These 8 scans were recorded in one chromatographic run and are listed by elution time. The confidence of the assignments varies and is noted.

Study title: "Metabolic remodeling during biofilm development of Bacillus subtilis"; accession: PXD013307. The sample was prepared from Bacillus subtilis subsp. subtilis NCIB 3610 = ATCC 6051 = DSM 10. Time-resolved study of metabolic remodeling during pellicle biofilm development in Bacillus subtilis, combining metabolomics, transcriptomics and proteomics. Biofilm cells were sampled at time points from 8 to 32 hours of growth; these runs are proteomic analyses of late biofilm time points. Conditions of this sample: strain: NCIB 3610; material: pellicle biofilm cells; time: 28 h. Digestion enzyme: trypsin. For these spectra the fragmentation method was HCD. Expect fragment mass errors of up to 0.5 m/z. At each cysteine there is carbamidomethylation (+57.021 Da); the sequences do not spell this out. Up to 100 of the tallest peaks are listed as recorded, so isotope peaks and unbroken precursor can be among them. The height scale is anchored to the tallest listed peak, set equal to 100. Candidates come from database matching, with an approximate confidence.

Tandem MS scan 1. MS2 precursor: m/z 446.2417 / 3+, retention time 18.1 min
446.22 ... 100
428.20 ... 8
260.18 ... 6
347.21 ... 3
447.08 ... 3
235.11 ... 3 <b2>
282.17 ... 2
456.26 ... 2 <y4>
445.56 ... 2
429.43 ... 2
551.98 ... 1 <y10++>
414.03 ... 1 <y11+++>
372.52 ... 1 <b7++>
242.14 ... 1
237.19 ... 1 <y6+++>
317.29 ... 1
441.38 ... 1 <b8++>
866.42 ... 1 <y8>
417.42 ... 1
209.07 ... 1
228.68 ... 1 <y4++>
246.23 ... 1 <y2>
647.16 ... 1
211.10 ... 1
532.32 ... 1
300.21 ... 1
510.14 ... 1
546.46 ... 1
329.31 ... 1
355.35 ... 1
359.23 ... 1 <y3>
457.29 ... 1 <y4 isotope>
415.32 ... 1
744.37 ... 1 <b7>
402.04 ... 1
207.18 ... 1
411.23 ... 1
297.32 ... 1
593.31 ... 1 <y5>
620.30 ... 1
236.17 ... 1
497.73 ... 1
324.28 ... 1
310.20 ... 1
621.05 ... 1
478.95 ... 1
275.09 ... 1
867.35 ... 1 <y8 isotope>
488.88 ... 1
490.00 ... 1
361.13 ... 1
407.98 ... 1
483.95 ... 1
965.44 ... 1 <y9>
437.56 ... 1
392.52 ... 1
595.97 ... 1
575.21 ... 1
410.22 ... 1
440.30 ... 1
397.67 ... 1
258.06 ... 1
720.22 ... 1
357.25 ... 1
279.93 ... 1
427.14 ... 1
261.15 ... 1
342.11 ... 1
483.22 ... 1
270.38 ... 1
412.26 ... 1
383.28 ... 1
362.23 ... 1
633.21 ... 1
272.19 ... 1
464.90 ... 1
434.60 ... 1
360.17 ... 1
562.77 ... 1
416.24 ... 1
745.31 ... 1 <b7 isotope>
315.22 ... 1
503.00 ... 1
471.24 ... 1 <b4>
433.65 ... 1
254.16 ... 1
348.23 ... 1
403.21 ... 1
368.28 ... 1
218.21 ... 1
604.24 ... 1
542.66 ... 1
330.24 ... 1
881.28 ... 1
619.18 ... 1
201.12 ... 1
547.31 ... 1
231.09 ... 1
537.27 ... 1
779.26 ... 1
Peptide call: PHHVSADHPLVK, 0.99
Modified residues: none; Share of listed intensity explained: 10%; Organism: Bacillus subtilis; Order not fixed by the main ion series: S5-A6, V11-K12

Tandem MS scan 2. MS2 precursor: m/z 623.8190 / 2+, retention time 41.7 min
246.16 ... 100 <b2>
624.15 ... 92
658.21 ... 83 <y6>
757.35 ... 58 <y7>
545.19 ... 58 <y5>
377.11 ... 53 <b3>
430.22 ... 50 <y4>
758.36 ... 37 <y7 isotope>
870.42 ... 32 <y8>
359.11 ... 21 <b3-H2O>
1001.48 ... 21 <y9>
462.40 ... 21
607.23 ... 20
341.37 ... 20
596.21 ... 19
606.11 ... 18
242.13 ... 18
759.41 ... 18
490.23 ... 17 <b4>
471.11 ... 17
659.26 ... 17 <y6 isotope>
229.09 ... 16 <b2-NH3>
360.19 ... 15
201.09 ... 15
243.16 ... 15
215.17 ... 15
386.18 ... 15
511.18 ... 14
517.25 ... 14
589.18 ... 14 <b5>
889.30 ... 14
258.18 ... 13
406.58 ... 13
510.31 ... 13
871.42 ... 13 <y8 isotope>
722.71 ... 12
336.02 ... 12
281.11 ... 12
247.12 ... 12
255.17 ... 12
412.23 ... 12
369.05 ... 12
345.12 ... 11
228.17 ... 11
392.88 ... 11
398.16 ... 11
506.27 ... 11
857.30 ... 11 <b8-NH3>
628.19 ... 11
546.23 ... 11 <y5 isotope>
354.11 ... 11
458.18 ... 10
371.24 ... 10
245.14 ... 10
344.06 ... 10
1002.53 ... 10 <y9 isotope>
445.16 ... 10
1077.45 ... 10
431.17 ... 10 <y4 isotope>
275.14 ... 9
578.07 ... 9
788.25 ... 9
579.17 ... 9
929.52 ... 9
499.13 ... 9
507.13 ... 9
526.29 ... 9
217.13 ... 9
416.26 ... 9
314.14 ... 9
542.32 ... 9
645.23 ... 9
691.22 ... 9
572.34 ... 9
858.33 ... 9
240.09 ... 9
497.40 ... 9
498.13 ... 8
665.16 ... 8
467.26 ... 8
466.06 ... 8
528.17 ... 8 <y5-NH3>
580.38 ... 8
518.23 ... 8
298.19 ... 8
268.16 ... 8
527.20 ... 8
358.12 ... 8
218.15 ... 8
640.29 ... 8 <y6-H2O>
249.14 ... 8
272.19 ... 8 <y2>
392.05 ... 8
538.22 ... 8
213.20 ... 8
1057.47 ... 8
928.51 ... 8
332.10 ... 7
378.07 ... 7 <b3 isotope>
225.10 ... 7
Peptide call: MNMLVIN(+0.98)GTPR, 0.99
Modified residues: deamidation on N7; Share of listed intensity explained: 42%; Organism: Bacillus subtilis; Order not fixed by the main ion series: M1-N2, G8-T9, P10-R11

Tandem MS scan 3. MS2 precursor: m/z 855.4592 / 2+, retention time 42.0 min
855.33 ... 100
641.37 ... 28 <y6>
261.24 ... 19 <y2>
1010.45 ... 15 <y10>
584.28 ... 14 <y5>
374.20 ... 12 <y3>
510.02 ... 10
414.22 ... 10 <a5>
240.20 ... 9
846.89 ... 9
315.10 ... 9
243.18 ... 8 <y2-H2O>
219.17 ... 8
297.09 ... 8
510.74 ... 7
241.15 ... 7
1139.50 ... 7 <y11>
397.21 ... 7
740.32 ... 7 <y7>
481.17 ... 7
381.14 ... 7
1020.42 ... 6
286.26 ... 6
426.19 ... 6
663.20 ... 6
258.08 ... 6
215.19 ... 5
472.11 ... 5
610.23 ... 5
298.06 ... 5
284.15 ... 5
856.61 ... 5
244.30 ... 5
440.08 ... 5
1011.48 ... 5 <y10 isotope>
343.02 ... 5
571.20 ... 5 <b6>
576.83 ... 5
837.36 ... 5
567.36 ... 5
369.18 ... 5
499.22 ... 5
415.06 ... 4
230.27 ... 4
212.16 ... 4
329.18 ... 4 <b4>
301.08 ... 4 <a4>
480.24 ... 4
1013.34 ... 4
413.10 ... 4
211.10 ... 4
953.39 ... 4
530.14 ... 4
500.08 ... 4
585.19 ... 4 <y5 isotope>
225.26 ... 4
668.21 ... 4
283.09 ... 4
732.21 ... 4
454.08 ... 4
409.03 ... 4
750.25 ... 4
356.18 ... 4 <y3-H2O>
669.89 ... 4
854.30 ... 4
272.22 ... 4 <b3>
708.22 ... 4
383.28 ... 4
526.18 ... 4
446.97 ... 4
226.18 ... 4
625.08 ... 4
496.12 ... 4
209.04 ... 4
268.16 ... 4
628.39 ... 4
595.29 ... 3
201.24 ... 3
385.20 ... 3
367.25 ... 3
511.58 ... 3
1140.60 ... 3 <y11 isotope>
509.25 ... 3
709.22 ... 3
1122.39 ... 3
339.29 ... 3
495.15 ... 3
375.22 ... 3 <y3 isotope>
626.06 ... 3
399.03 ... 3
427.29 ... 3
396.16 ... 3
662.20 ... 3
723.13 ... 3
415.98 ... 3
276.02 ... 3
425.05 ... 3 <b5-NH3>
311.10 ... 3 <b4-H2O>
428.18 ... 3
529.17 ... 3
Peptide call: VGN(+0.98)GLEEGVNVGPIINK, 0.95
Modified residues: deamidation on N3; Share of listed intensity explained: 26%; Organism: Bacillus subtilis; Order not fixed by the main ion series: V1-N3, L5-E6, G8-N10, P13-I14, N16-K17

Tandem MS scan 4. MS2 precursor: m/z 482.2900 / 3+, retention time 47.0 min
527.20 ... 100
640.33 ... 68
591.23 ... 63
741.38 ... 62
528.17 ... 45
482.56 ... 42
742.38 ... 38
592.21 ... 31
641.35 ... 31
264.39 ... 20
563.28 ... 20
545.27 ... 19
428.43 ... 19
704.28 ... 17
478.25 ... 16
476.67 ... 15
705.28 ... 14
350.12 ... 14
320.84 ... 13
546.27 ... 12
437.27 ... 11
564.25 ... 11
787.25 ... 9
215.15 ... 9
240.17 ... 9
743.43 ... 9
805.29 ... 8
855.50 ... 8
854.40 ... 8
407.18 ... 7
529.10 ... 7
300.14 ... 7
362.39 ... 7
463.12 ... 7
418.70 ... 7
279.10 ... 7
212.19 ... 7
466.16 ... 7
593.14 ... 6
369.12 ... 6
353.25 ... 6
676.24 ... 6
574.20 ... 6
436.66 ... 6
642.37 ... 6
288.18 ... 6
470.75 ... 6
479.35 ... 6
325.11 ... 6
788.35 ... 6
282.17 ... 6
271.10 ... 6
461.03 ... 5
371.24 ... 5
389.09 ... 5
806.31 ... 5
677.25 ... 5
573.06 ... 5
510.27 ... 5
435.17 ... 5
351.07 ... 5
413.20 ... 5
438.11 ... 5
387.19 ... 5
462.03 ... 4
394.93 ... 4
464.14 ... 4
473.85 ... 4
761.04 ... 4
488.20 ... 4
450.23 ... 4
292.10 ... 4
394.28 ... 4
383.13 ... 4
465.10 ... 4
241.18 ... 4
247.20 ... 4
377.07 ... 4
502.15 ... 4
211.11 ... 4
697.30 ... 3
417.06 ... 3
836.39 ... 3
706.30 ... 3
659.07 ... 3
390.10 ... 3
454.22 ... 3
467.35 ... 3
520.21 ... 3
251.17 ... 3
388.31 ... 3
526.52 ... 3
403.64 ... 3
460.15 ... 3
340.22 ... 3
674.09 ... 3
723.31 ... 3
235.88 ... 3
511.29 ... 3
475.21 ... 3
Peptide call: unidentified

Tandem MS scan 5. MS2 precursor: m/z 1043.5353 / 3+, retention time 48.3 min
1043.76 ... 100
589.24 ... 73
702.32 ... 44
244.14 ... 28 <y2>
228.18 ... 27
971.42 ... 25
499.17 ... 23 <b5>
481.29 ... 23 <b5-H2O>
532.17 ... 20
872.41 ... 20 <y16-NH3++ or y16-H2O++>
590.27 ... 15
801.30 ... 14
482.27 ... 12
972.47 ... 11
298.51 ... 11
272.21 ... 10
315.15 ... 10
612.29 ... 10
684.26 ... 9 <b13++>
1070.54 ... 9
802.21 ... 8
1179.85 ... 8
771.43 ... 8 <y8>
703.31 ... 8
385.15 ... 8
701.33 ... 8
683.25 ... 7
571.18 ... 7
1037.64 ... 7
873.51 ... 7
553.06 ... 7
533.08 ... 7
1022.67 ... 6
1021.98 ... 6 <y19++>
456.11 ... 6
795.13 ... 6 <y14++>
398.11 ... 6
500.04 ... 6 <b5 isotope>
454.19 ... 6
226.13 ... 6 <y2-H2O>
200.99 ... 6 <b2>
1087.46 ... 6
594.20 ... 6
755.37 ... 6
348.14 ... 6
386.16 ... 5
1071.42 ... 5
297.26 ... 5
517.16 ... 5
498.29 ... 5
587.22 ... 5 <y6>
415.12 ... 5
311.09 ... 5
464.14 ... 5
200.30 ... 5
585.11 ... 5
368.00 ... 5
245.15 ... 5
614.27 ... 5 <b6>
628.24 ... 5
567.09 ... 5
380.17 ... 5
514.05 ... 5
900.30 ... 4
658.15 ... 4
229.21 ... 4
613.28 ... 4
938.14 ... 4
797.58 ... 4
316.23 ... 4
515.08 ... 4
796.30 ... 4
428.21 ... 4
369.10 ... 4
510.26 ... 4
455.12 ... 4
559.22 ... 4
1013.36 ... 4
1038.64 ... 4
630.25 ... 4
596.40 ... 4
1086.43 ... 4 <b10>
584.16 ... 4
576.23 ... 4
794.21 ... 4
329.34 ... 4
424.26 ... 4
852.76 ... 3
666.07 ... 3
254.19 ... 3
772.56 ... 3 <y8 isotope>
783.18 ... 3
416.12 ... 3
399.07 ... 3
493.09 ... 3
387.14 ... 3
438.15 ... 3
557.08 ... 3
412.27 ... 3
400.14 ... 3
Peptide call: VTGKLDFTSHPALGDYQFLHEIAGNATPK via the M+1 peak, 0.90; alternatively VTGKLDFTSHPALGDYQ(+0.98)FLHEIAGNATPK, 0.05
Either deamidation, or the instrument picked a heavier isotope.
Modified residues: none; Share of listed intensity explained: 18%; Organism: Bacillus subtilis; Order not fixed by the main ion series: V1-T2, G3-L5, F7-H10, P11-L13, G14-D15, Y16-E21, I22-A23, G24-T27, P28-K29

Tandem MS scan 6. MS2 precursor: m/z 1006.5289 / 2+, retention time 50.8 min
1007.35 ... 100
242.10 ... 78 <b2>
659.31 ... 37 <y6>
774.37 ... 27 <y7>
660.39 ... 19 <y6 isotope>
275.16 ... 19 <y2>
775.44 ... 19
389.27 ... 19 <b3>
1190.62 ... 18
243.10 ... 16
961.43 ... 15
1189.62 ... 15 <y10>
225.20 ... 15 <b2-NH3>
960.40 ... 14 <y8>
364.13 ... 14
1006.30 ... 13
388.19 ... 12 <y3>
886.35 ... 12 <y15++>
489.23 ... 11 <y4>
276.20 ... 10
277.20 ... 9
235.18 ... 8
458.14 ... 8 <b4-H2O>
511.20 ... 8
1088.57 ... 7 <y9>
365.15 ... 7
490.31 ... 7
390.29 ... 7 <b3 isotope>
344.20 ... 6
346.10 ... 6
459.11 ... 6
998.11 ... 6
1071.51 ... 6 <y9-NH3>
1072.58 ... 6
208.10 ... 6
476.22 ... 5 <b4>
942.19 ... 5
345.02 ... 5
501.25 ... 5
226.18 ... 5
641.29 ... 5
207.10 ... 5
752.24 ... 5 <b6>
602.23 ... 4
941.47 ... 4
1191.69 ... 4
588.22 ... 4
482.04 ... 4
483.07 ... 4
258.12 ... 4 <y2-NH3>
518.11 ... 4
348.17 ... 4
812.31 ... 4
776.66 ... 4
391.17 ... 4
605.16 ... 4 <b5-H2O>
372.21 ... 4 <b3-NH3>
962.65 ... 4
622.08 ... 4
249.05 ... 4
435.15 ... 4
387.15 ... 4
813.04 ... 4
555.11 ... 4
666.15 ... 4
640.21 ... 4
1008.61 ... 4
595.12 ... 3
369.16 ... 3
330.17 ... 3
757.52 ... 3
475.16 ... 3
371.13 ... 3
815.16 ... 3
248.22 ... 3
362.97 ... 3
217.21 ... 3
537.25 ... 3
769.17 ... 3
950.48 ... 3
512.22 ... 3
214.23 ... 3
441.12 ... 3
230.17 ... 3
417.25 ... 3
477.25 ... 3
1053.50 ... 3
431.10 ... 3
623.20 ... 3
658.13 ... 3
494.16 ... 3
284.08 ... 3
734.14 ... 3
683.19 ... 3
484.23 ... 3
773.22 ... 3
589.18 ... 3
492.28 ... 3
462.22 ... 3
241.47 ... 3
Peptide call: LQFSFEATQWN(+0.98)GLTIKK, 0.98
Modified residues: deamidation on N11; Share of listed intensity explained: 40%; Organism: Bacillus subtilis; Order not fixed by the main ion series: L1-Q2, F5-E6, G12-L13

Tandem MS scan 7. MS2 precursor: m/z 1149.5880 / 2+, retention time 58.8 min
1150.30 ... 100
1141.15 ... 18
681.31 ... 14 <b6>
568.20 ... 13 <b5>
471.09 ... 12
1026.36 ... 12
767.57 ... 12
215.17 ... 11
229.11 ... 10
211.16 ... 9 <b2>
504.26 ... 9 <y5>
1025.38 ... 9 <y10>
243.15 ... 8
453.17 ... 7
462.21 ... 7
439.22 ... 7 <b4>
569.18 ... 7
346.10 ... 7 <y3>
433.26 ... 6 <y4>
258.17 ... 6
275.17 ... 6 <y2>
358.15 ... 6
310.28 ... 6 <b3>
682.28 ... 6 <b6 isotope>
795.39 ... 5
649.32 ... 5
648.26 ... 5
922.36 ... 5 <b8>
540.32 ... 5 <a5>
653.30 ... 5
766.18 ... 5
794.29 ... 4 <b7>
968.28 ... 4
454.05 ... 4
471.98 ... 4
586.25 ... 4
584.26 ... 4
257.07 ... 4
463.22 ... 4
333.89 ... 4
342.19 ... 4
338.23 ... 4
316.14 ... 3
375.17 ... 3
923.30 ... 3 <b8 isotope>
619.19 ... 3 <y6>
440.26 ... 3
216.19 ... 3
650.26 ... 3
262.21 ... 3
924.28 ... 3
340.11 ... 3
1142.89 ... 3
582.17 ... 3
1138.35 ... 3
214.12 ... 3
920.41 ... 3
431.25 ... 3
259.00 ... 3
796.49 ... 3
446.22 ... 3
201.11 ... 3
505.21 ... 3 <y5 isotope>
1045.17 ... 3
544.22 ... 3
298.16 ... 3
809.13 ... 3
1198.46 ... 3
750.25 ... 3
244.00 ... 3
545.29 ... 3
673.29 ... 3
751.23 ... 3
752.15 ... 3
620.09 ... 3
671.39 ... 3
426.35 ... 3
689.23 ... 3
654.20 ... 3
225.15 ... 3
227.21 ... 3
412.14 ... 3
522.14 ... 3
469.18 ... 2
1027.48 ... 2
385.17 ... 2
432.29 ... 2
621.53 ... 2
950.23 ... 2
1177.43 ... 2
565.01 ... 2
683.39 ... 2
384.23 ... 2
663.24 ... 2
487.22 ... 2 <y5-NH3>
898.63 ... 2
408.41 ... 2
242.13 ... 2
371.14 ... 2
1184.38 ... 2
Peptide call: PLVEEILQHTLGSDFDASAQK, 0.99
Modified residues: none; Share of listed intensity explained: 21%; Organism: Bacillus subtilis; Order not fixed by the main ion series: P1-L2, H9-L11, G12-F15, Q20-K21

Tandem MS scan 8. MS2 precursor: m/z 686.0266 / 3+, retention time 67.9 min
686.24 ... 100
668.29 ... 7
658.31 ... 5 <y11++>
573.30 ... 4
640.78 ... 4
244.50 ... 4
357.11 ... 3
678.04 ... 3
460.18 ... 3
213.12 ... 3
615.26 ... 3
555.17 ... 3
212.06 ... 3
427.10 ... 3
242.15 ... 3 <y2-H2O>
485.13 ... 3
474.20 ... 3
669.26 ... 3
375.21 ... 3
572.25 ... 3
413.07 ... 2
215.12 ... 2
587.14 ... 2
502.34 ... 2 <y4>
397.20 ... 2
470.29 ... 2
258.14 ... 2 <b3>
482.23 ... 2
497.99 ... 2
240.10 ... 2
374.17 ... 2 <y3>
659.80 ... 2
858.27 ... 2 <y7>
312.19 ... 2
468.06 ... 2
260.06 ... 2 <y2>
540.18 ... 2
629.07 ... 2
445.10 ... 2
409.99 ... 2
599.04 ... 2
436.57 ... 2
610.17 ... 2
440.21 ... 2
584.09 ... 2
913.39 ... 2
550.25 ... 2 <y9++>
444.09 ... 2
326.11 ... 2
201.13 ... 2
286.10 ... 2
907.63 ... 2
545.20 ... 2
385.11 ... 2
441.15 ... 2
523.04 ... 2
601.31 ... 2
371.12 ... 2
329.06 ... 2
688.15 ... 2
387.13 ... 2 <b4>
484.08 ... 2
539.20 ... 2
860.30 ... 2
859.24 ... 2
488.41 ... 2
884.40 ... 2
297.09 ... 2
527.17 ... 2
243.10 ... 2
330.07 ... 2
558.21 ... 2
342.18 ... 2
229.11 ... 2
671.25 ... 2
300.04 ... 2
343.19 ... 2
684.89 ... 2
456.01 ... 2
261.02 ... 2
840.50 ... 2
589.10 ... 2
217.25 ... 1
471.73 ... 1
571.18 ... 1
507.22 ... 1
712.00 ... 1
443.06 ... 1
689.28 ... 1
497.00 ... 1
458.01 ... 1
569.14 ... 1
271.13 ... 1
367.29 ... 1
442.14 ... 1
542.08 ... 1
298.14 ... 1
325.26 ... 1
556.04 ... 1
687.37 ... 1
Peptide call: EGAEQIISEIQN(+0.98)QLQNLK, 0.50; alternatively EGAEQIISEIQNQ(+0.98)LQNLK, 0.35; alternatively EGAEQIISEIQ(+0.98)NQLQNLK, 0.10
The site of the modification is ambiguous.
Organism: Bacillus subtilis